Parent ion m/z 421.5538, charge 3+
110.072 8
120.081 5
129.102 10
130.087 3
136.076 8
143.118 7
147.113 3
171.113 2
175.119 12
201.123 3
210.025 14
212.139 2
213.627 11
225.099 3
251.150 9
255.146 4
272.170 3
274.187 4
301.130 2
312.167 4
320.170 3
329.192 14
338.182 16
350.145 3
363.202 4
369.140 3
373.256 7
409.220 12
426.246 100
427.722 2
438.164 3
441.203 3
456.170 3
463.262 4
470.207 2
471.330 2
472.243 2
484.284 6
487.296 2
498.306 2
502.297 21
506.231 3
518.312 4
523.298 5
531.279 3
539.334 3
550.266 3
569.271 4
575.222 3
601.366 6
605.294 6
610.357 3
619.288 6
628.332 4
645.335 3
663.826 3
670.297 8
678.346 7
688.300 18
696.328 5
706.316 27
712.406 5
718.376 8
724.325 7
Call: IHSPDSSLPGPR 0.99
Explained intensity: 53% | Bonds covered: 8 of 11 | Protein match: Sucrose phosphatase-like domain-containing protein (PPAR00522_LOCUS18702, A0A7S0YPN1) | Residues the ladder does not order: I1-H2, P4-D5
Peak identities: {"y1+": 175.119, "y2+": 272.170, "y3+": 329.192, "y4+": 426.246, "y4++": 213.627, "y5+": 539.334, "b2+": 251.150, "b3+": 338.182, "b5+": 550.266, "b7+": 724.325, "y2-NH3+": 255.146, "y3-NH3+": 312.167, "y4-NH3+": 409.220, "b3-H2O+": 320.170, "b6-H2O+": 619.288, "b7-H2O+": 706.316, "a7+": 696.328, "int. SL": 201.123, "int. HS": 225.099, "imm(H)": 110.072}

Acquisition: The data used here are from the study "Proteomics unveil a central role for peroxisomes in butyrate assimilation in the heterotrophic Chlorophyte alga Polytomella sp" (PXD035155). The sample under study is from Polytomella sp. SAG 198.80. The sample: strain: SAG 198.80; material: cells; medium: HAP medium with acetate (1 gC/L); time: exponential growth phase. Digestion protease: trypsin. Run on Q Exactive HF.